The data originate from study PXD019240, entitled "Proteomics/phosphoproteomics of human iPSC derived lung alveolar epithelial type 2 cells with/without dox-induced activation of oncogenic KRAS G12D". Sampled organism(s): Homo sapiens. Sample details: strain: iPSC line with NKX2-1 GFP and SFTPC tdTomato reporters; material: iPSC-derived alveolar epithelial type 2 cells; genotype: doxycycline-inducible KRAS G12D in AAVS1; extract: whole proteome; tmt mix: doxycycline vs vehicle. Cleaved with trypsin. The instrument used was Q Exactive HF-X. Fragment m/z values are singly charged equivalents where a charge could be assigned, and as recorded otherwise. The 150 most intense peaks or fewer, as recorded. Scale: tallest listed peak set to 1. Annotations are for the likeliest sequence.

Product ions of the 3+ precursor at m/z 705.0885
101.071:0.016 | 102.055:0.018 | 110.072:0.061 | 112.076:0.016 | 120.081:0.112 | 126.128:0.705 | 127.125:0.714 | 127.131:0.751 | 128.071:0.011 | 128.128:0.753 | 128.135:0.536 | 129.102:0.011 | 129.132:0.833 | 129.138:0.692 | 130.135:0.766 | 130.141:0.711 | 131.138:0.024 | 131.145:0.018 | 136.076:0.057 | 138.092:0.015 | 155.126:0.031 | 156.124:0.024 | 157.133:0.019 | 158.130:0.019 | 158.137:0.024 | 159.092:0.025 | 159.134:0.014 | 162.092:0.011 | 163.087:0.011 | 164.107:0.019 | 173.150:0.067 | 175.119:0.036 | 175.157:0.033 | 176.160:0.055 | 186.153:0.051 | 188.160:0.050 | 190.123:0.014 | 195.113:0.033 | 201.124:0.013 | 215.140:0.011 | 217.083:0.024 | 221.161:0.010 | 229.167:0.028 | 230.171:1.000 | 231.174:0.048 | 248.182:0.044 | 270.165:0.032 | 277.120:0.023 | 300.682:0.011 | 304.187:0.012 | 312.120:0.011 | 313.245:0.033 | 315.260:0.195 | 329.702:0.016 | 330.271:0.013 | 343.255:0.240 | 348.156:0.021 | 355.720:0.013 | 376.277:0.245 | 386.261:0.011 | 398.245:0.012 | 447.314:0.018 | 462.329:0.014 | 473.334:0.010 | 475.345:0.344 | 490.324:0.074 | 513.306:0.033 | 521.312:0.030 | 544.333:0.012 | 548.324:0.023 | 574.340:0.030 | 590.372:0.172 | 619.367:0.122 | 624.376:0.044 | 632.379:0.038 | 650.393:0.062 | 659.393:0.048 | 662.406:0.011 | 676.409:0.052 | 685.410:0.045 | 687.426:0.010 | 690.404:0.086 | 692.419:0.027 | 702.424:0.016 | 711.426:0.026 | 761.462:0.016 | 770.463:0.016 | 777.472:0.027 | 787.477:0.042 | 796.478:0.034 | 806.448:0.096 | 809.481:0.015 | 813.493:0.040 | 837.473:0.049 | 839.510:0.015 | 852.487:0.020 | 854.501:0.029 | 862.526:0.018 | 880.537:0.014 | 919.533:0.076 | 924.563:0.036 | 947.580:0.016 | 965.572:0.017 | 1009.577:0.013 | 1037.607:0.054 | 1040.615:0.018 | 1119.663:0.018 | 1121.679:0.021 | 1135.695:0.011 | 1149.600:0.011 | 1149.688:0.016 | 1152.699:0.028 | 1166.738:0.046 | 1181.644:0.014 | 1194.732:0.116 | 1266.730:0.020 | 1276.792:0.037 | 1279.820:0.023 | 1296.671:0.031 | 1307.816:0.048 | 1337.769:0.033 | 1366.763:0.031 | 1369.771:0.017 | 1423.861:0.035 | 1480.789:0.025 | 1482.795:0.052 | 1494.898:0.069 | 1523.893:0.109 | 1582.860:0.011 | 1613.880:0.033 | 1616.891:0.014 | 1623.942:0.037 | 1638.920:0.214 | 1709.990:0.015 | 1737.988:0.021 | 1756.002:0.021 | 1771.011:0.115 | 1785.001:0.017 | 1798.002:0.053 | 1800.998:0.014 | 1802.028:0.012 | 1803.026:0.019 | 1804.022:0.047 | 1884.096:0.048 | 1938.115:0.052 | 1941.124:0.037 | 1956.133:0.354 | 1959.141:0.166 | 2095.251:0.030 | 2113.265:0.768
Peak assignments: 102.06 imm E, 120.08 imm F, 126.13 reporter, 127.13 reporter, 127.13 reporter, 128.13 reporter, 128.14 reporter, 129.13 reporter, 129.14 reporter, 130.14 reporter, 130.14 reporter, 131.14 reporter, 131.15 reporter, 230.17 whole tag, 231.17 whole tag isotope, 315.26 a1, 343.26 b1, 348.16 int(FEA), 376.28 y1, 462.33 a2, 475.35 y2, 490.32 b2, 590.37 y3, 619.37 b3, 662.41 a4, 687.43 int(K[+229.1629]LTD), 690.40 b4, 806.45 y5, 809.48 a5, 837.47 b5, 919.53 y6, 1166.74 a6, 1194.73 b6, 1276.79 y7, 1279.82 a7, 1307.82 b7, 1423.86 y8, 1494.90 y9, 1523.89 b9, 1623.94 y10, 1638.92 b10, 1709.99 a11, 1737.99 b11, 1771.01 y11, 2113.27 precursor
Best candidate: [+229.1629]-IFEAFK[+229.1629]LTDDVK[+229.1629]
P(correct): 99%
Modified residues: a TMT 6/10/11-plex tag on the N-terminus, a TMT 6/10/11-plex tag on K6 and a TMT 6/10/11-plex tag on K12 | Elemental formula: C91[13C]12H164N17[15N]3O26 | Error: -0.1 ppm | Intensity explained: 77% | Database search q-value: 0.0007 | Protein's organism: Homo sapiens | Observed mass: 2112.244 Da | Residues whose order the peaks leave open: T8-D9